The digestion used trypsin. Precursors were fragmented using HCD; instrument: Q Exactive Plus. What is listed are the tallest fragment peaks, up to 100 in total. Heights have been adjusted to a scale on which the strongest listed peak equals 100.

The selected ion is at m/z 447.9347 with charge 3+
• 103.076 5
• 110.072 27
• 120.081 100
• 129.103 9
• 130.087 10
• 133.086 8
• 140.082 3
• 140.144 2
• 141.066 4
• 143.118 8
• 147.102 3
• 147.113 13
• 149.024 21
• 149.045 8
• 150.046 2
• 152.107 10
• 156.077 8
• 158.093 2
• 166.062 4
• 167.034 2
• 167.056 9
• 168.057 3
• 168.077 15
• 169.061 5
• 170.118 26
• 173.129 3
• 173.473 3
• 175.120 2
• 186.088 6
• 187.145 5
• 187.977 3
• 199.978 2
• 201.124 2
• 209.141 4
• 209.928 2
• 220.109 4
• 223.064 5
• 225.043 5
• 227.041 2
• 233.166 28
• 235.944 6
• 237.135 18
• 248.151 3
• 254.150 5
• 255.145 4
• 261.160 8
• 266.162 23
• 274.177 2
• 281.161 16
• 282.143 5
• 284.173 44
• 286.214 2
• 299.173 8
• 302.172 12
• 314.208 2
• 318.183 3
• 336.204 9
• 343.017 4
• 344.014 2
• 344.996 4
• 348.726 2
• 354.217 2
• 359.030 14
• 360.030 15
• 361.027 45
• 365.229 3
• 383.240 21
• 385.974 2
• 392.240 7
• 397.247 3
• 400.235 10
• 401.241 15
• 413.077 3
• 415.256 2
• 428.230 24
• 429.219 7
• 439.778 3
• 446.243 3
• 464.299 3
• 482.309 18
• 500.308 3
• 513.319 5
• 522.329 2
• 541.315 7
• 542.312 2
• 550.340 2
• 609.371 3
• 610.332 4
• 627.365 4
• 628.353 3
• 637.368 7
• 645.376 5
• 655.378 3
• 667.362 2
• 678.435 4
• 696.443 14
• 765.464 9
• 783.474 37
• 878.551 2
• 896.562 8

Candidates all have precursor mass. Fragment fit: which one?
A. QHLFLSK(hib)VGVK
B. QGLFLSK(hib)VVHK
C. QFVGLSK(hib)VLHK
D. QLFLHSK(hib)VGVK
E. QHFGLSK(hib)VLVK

B; QGLFLSK(hib)VVHK. A count of matched b and y ions gives 2 for A, 12 for B, 2 for C, 2 for D and 1 for E.

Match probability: 90%
Explained peaks:
imm(H): 110.072
imm(F): 120.081
y1-H2O: 129.103
y1-NH3: 130.087
y1: 147.113
a2: 158.093
b2-H2O: 168.077
b2-NH3: 169.061
int LS-CO: 173.129
b2: 186.088
int LS: 201.124
int VH-CO: 209.141
int LF-CO: 233.166
int VH: 237.135
int LF: 261.160
y2-H2O: 266.162
int SK(hib)-CO: 274.177
b3-H2O: 281.161
b3-NH3: 282.143
y2: 284.173
int K(hib)V-CO: 286.214
b3: 299.173
int SK(hib): 302.172
int K(hib)V: 314.208
int GLF: 318.183
int VVH: 336.204
y5^2: 348.726
y3-H2O: 365.229
y3: 383.240
y6^2: 392.240
int LSK(hib)-H2O: 397.247
int SK(hib)V: 401.241
int LSK(hib): 415.256
b4-H2O: 428.230
b4-NH3: 429.219
y7-H2O^2: 439.778
b4: 446.243
y4-H2O: 464.299
y4: 482.309
int SK(hib)VV: 500.308
b5-H2O: 541.315
int K(hib)VVH: 550.340
b6-H2O: 628.353
y5: 696.443
y6-H2O: 765.464
y6: 783.474
y7-H2O: 878.551
y7: 896.562